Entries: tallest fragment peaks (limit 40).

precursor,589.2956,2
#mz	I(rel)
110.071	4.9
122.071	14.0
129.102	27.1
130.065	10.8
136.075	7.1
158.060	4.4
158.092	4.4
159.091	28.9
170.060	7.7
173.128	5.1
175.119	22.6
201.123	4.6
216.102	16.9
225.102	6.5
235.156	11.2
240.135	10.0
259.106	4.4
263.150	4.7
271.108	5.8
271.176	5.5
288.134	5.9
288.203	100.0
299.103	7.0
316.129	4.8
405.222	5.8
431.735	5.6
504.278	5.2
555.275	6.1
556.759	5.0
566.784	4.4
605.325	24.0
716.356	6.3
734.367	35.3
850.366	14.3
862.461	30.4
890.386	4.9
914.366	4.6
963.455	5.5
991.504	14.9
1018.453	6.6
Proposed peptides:
1) WEKETTDLR: 0.99
PTMs: none
Precursor mass error: -0.7 ppm
Cleavages seen: 7 of 8
Precursor neutral mass: 1176.577 Da
Residues whose order the peaks leave open: T6-D7
Peak labels: 288.203 [y2], 734.367 [y6], 862.461 [y7], 159.091 [W immonium], 605.325 [y5], 175.119 [y1], 991.504 [y8], 716.356 [y6-H2O], 288.134 [a2], 431.735 [y7++], 271.176 [y2-NH3], 504.278 [y4], 890.386 [b7], 316.129 [b2], 158.092 [y1-NH3]

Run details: Dissociation method: HCD. No biological sample was used; the peptides were synthesised.